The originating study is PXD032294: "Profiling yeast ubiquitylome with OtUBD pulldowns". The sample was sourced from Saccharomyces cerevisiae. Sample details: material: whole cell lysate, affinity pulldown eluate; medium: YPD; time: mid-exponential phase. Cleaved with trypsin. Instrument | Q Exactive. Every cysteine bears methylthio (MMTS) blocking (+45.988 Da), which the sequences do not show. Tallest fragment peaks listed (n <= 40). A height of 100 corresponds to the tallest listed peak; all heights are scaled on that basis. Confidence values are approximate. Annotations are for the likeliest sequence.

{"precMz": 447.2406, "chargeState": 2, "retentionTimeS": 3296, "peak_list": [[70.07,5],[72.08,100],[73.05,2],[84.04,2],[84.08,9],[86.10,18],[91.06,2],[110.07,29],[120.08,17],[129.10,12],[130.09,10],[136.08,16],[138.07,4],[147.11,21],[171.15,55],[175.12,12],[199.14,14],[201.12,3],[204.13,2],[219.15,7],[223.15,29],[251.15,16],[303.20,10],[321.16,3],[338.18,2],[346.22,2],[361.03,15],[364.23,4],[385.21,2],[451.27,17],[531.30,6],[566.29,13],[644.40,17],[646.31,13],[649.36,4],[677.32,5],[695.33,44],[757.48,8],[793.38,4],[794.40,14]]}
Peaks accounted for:
ion	m/z
y1	175.12
y2	338.18
y3	451.27
y4	566.29
y5	695.33
y6	794.40
b2	199.14
y2-NH3	321.16
y5-H2O	677.32
a2	171.15
immonium V	72.08
immonium E-H2O	84.04
immonium L/I	86.10
immonium Y	136.08
Potential peptides: {"VVEDLYR": "99%"}
Modifications: none
Molecular formula: C40H64N10O13
Explained intensity: 55%
Bond coverage: 6 of 6
Taxon: Saccharomyces cerevisiae
Neutral mass: 892.467 Da
Looks chimeric with: HIIIDGVK, 2+, precursor 447.77. Ions: y1 147.11, b2 251.15, y3 303.20, b3 364.23, y6 644.40, b6 649.36, y7 757.48